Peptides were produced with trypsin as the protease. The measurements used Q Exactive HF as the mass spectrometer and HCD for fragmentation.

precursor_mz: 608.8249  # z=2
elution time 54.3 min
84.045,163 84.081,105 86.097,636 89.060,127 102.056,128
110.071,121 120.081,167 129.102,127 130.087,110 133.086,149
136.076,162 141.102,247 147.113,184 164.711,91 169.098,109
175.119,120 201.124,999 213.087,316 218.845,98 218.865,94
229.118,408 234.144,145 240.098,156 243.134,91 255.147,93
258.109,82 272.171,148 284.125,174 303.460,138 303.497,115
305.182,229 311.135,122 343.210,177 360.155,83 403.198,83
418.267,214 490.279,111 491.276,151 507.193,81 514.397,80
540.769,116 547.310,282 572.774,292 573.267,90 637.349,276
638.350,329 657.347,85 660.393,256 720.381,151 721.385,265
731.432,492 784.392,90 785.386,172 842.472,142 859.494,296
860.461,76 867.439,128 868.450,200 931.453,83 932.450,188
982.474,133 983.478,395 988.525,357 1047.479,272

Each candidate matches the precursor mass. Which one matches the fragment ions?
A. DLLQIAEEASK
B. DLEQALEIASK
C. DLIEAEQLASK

B; DLEQALEIASK. b and y ions matched in the spectrum: 5 for A, 10 for B and 6 for C.

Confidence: 0.99
Identified fragments: Imm-E-H2O at 84.05 | Imm-K-NH3 at 84.08 | Imm-L/I at 86.10 | Imm-E at 102.06 | y1-H2O at 129.10 | y1-NH3 at 130.09 | y1 at 147.11 | a2 at 201.12 | b2 at 229.12 | y2 at 234.14 | y3 at 305.18 | y4 at 418.27 | y5 at 547.31 | y6 at 660.39 | y7 at 731.43 | y8-NH3 at 842.47 | y8 at 859.49 | y9 at 988.53
Looks chimeric with: APDFM(ox)FFAPR, charge 2, m/z 607.79; its peaks: b2 at 169.10 | y1 at 175.12 | y2 at 272.17 | b3 at 284.13 | y3 at 343.21 | y4 at 490.28 | y5 at 637.35 | y7 at 931.45